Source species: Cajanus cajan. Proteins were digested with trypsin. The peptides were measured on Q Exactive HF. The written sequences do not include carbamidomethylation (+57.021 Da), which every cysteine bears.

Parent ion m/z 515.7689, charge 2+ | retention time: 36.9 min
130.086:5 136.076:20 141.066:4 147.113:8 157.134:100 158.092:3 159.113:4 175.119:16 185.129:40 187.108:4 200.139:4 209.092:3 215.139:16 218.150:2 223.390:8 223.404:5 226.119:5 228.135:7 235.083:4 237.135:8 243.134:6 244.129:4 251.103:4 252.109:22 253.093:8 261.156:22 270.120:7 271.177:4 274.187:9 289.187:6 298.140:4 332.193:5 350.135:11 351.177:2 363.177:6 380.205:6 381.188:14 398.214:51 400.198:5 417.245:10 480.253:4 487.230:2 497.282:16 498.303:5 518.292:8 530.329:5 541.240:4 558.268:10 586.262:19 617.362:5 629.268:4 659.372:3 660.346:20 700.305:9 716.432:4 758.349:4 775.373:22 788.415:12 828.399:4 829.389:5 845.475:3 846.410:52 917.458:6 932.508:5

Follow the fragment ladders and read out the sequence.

The precursor ion at m/z 515.7689 carries charge 2+, so its neutral mass is 1029.523 Da.

y series | from C-terminus | start H2O + H+ (19.018):
y1 147.113: +128.095 = K
y2 261.156: +114.043 = N
y3 398.214: +137.058 = H
y4 497.282: +99.068 = V
y5 660.346: +163.064 = Y
y6 775.373: +115.027 = D
y7 846.410: +71.037 = A
The whole peptide (MH+) lies 184.12 above the last y ion, matching possibly A + L/I (order not shown)

What the steps support is [184.12]ADYVHNK; they leave the rest open.

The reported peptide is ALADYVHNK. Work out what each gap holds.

184.12 = AL (calculated 184.121)
Its calculated mass is 1029.524 Da, and the precursor gives 1029.523.

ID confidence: 0.99
Annotated peaks:
  147.113 y1
  261.156 y2
  398.214 y3
  497.282 y4
  660.346 y5
  775.373 y6
  846.410 y7
  480.253 y8++
  185.129 b2
  130.086 y1-NH3
  244.129 y2-NH3
  380.205 y3-H2O
  381.188 y3-NH3
  758.349 y6-NH3
  828.399 y7-H2O
  829.389 y7-NH3
  157.134 a2
  237.135 internal VH
  252.109 internal HN
  350.135 internal ADY
  351.177 internal VHN
  400.198 internal YVH
  136.076 Y immonium
Likely interfering peptide: VSEVVSVGQK [z=2] - b2 187.108, y3 332.193, y5 518.292, y6 617.362, y7 716.432, y8 845.475, y9 932.508